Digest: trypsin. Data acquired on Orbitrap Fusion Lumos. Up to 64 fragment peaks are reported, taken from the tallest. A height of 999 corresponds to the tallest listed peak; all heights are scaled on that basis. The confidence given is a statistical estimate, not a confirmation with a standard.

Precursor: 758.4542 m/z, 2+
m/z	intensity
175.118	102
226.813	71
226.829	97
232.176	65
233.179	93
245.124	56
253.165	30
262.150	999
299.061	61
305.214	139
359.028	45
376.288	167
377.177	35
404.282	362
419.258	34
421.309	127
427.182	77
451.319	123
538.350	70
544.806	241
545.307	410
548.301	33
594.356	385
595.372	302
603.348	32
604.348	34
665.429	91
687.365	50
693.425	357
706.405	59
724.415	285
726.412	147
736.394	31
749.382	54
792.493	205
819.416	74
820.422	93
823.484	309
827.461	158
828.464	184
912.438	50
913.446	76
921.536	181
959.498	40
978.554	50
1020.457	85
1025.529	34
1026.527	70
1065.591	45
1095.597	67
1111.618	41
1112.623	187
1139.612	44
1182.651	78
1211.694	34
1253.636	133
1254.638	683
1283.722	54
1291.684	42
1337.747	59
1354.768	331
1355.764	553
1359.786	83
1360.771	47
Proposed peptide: [TMTpro]-VW[Trp->Kynurenin]VVEGSK[TMTpro] (0.90)
Chemical formula: C57[13C]14H116N12[15N]4O19 | Monoisotopic mass: 1514.8954 Da | Backbone bonds with an ion: 7 of 7
Interpreted peaks:
451.32 → y_1
538.35 → y_2
595.37 → y_3
724.42 → y_4
823.48 → y_5
1112.62 → y_7
404.28 → b_1
594.36 → b_2
693.43 → b_3
792.49 → b_4
921.54 → b_5
978.55 → b_6
1065.59 → b_7
706.41 → y_4-H2O
1095.60 → y_7-NH3
548.30 → y_7-NH3++
376.29 → a_1
665.43 → a_3
305.21 → whole tag